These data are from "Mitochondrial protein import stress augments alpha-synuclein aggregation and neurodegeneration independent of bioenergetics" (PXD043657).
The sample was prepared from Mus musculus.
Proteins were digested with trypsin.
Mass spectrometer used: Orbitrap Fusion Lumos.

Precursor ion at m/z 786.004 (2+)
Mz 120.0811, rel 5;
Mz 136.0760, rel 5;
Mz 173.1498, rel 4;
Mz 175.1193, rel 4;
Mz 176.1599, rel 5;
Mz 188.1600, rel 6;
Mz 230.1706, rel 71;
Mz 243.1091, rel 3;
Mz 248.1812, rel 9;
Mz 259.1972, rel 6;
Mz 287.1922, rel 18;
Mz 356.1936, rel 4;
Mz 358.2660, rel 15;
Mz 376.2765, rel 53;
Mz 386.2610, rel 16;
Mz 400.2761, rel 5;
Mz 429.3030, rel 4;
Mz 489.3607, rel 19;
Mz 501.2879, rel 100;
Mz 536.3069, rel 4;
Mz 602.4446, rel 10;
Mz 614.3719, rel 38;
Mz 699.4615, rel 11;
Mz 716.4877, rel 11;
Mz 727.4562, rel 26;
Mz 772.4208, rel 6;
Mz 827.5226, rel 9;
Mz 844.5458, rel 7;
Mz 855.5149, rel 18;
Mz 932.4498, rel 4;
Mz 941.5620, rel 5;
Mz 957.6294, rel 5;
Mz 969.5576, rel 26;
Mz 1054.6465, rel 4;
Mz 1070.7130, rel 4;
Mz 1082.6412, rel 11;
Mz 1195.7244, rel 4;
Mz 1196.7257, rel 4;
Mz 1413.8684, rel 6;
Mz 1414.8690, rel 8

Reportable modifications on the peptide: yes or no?
Yes. Reportable: a TMT 6/10/11-plex tag on the N-terminus and a TMT 6/10/11-plex tag on K10.

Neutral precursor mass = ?
(m/z − 1.00728) × 2 = 1569.993 Da.

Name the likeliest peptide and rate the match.
[TMT6plex]-GVDLLQNLIK[TMT6plex]
ID confidence: 0.99

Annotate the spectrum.
ion	m/z
y1+	376.28
y2+	489.36
y3+	602.44
y4+	716.49
y5+	844.55
y6+	957.63
y7+	1070.71
b1+	287.19
b2+	386.26
b3+	501.29
b4+	614.37
b5+	727.46
b6+	855.51
b7+	969.56
b8+	1082.64
b9+	1195.72
y4-NH3+	699.46
y5-NH3+	827.52
a1+	259.20
a2+	358.27
a7+	941.56
a8+	1054.65
int QN	243.11
int LQN	356.19
intact tag	230.17
b9+ M+1	1196.73